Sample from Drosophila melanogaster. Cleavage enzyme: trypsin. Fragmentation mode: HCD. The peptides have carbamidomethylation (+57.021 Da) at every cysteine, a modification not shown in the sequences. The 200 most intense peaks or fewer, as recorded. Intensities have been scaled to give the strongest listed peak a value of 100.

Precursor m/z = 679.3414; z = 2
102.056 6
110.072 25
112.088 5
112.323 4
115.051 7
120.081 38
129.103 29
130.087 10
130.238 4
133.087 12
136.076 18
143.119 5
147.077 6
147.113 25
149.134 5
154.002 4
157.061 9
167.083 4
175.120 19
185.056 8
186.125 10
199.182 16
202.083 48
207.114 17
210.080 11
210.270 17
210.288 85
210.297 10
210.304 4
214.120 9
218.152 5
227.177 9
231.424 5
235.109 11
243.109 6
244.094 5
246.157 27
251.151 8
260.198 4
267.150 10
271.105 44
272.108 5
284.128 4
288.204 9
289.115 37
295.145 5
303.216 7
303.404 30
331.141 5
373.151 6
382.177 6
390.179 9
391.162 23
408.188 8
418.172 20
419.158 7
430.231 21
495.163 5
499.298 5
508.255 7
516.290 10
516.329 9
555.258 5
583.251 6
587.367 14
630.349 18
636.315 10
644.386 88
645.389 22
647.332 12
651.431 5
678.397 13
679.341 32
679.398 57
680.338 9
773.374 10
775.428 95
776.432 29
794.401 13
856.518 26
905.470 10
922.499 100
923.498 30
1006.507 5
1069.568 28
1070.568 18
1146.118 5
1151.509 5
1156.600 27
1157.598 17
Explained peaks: 147.113 is y1 | 303.216 is y2 | 516.329 is y4 | 587.367 is y5 | 644.386 is y6 | 775.428 is y7 | 922.499 is y8 | 1069.568 is y9 | 1156.600 is y10 | 202.083 is b2 | 289.115 is b3 | 583.251 is b5 | 129.103 is y1-H2O | 130.087 is y1-NH3 | 499.298 is y4-NH3 | 905.470 is y8-NH3 | 185.056 is b2-NH3 | 271.105 is b3-H2O | 418.172 is b4-H2O | 419.158 is b4-NH3 | 555.258 is a5 | 679.341 is precursor²⁺ | 186.125 is internal NV-CO | 207.114 is internal SF-CO | 214.120 is internal NV | 235.109 is internal SF | 243.109 is internal GAN | 267.150 is internal FF-CO | 295.145 is internal FF | 382.177 is internal SFF | 112.088 is Imm-R-NH3 | 120.081 is Imm-F | 272.108 is b3-H2O M+1 | 645.389 is y6 M+1 | 776.432 is y7 M+1 | 923.498 is y8 M+1 | 1070.568 is y9 M+1 | 1157.598 is y10 M+1
Putative IDs:
  SNSFFMGANVRK (prob. 0.99)
Mods: none | Chemical formula: C59H92N18O17S | Precursor mass error: +5.4 ppm | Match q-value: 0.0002 | Protein: GM14349p (anon-WO0153538.36, Q9VAC1) | Position in protein: 116-127 | Observed mass: 1356.668 Da | Order not fixed by the main ion series: S1-N2, N9-V10